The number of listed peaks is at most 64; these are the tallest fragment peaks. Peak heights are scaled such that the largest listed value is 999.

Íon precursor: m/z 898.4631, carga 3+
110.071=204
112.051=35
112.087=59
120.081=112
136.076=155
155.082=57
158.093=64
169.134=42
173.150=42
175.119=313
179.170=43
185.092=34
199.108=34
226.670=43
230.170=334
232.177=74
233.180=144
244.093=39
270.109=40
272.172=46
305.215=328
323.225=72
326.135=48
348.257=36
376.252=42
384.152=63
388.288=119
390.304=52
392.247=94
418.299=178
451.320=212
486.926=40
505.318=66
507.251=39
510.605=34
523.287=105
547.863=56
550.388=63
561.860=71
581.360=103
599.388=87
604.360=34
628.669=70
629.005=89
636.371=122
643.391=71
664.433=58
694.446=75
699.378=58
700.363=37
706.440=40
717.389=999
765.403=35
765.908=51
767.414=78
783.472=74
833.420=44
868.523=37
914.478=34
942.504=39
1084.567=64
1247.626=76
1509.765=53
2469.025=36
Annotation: 175.12 [y1], 507.25 [y5], 717.39 [y7], 392.25 [b1], 523.29 [b2], 636.37 [b3], 767.41 [b4], 914.48 [b5], 158.09 [y1-NH3], 699.38 [y7-H2O], 700.36 [y7-NH3], 112.09 [immonium R-NH3], 120.08 [immonium F], 305.22 [intact tag]
Hits:
- [TMTpro]-SMIMFGSQENK[TMTpro]DPLSASSR [0.90]
Explained intensity: 40% | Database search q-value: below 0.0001 | Source protein: E3 ubiquitin-protein ligase UBR5 (UBR5, O95071) | Species: Homo sapiens | Order not shown by the fragments: G6-D12, P13-L14, S15-S18

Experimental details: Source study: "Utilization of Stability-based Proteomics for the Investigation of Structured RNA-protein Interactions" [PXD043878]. The sample analysed here came from Homo sapiens. Recorded for this sample: strain: LNCaP; material: nuclear lysate. Protease for the digest: trypsin. Fragment spectra were generated by HCD and measured on Orbitrap Exploris 480.